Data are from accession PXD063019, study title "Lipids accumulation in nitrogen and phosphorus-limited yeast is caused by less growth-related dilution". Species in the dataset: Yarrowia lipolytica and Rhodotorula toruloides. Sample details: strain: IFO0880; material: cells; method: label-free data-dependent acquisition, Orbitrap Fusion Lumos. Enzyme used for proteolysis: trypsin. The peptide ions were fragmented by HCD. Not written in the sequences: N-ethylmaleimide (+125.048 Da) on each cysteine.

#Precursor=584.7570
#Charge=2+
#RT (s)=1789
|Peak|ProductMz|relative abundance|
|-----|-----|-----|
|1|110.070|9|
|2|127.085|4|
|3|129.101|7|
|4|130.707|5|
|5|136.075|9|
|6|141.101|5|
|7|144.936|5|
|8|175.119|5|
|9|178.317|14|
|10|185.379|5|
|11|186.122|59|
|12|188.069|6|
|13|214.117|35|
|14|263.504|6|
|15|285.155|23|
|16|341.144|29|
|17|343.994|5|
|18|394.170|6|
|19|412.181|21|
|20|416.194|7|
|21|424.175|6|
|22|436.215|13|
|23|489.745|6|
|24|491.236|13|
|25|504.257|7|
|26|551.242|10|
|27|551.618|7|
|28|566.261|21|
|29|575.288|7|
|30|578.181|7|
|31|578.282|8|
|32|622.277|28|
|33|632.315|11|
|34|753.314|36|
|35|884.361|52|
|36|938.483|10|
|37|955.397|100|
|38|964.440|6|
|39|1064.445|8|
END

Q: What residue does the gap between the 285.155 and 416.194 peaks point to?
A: The two peaks differ by 131.039; this matches methionine (M), residue mass 131.040.

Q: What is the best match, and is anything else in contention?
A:
  NVAMMADSSSR 99%

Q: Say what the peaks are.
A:
- 955.40: y9
- 186.12: a2
- 884.36: y8
- 753.31: y7
- 214.12: b2
- 622.28: y6
- 285.16: b3
- 436.22: y4
- 551.24: y5
- 416.19: b4
- 175.12: y1

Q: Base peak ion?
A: You are looking at y9 at m/z 955.397, which corresponds to the last 9 residues (AMMADSSSR), charge 1+.

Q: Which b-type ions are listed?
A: b2, b3 and b4.

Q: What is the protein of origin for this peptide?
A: V-type proton ATPase catalytic subunit A (Rt10032_c08g3656, A0A511KGY8, Rhodotorula toruloides), residues 344 to 354 (not unique: other genes encoding it, 3).

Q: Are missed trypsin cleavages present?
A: The peptide contains none.